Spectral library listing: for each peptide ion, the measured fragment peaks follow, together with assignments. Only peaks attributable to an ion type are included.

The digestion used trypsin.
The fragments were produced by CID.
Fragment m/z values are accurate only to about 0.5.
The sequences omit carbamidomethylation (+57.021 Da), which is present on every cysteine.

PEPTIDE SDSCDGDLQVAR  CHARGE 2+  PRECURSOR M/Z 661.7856
    246.14(15) [y2]
    345.21(22) [y3]
    432.12(36) [b4-H2O]
    473.29(33) [y4]
    548.17(13) [b5-NH3]
    560.80(65) [y10++]
    586.36(25) [y5]
    652.62(100) [precursor-H2O++]
    737.16(15) [b7]
    758.43(37) [y7]
    873.40(33) [y8]
    874.41(19) [y8 isotope]
    978.47(17) [b9]
Certainty: confident